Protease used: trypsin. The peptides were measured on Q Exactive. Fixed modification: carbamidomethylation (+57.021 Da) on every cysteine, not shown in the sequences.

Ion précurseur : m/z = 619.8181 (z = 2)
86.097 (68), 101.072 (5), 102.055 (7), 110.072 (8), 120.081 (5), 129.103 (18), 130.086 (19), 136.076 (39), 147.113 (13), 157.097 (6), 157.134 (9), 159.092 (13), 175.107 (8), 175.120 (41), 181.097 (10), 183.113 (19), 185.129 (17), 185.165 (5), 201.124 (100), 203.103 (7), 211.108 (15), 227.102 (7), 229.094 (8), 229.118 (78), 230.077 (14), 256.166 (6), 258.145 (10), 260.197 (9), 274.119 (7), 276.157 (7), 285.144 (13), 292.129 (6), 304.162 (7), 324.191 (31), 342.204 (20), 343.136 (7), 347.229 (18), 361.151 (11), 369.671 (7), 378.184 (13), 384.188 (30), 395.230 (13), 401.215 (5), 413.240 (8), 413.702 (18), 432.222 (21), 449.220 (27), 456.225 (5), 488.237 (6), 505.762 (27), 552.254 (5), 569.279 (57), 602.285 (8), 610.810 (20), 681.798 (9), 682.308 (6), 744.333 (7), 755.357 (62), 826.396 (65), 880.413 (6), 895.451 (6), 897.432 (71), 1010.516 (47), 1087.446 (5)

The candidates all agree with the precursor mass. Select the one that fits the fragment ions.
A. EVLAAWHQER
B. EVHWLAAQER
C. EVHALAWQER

Final answer: A, EVLAAWHQER.

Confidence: near certain
Fragment assignments: 175.12: y1, 304.16: y2, 432.22: y3, 569.28: y4, 755.36: y5, 378.18: y5²⁺, 826.40: y6, 413.70: y6²⁺, 897.43: y7, 449.22: y7²⁺, 1010.52: y8, 505.76: y8²⁺, 229.12: b2, 342.20: b3, 413.24: b4, 552.25: y4-NH3, 369.67: y5-NH3²⁺, 880.41: y7-NH3, 211.11: b2-H2O, 324.19: b3-H2O, 395.23: b4-H2O, 102.06: a1, 201.12: a2, 610.81: p-H2O²⁺, 157.13: internal LA-CO, 185.13: internal LA, 256.17: internal LAA, 86.10: imm(L/I), 101.07: imm(Q), 110.07: imm(H), 159.09: imm(W)